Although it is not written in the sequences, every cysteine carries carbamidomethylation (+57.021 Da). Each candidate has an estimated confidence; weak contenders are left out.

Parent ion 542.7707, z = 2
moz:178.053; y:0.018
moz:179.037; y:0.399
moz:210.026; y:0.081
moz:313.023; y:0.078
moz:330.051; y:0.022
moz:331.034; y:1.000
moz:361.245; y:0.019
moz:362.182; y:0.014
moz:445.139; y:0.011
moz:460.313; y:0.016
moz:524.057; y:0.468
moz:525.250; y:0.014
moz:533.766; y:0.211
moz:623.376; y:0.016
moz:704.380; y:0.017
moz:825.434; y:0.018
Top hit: QMSDYVTIK - 0.90
Explained intensity: 12%
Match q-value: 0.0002
Protein: 4,4'-diaponeurosporene oxygenase (crtP, Q99R73)
Protein positions: 74-82
Ions assigned:
moz:178.053; y:0.018; ann:unknown
moz:179.037; y:0.399; ann:unknown
moz:210.026; y:0.081; ann:unknown
moz:313.023; y:0.078; ann:unknown
moz:330.051; y:0.022; ann:unknown
moz:331.034; y:1.000; ann:unknown
moz:361.245; y:0.019; ann:y3
moz:362.182; y:0.014; ann:unknown
moz:445.139; y:0.011; ann:b4-NH3
moz:460.313; y:0.016; ann:y4
moz:524.057; y:0.468; ann:unknown
moz:525.250; y:0.014; ann:unknown
moz:533.766; y:0.211; ann:precursor-H2O++
moz:623.376; y:0.016; ann:y5
moz:704.380; y:0.017; ann:unknown
moz:825.434; y:0.018; ann:y7

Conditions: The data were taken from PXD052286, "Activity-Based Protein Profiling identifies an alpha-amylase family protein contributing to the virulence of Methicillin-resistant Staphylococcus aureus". The material is from Staphylococcus aureus. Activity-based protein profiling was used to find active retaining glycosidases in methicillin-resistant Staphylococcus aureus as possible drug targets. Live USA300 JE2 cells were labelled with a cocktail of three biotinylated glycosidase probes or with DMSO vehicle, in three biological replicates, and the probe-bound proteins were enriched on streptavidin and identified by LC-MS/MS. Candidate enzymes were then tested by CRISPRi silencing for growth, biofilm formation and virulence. The sample: strain: USA300 JE2; material: cells; medium: tryptic soy agar with 100 mM MgCl2; time: 24 h growth; extract: streptavidin enrichment of probe-labelled proteins. Digest: trypsin. Mass spectrometer: LTQ Orbitrap. Fragmentation method: CID.